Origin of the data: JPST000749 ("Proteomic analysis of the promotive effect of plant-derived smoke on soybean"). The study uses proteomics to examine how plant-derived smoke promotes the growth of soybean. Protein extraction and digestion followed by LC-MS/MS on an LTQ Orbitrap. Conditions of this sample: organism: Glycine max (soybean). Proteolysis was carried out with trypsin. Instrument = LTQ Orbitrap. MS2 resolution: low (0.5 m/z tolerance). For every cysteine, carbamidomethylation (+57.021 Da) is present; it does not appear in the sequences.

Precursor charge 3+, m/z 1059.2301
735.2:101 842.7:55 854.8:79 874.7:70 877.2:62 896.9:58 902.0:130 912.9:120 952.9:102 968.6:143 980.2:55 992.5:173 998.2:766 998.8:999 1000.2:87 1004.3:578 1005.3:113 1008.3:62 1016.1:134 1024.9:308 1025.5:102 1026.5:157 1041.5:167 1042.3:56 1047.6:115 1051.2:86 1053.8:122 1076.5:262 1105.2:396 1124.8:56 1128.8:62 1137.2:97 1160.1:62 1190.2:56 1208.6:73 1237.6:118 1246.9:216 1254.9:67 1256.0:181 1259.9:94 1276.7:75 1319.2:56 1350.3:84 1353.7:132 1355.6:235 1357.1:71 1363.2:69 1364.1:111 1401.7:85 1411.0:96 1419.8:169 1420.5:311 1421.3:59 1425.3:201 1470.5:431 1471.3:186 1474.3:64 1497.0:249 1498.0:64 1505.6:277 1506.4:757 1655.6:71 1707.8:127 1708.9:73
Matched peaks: 968.6 = y9, 1025.5 = y10, 1124.8 = y11, 1237.6 = y12, 1707.8 = y17, 1128.8 = b11, 1355.6 = b14, 912.9 = b19 2+, 1026.5 = b21 2+, 1076.5 = b22 2+, 1363.2 = b28 2+, 1419.8 = b29 2+, 1470.5 = b30 2+, 1505.6 = b31 2+, 1411.0 = b29-H2O 2+, 1497.0 = b31-H2O 2+, 1708.9 = y17 iso1
Suggested sequence: NVLDVNSVTSVGGIIGQGLDLVGSTLDTLTAF
Reliability: low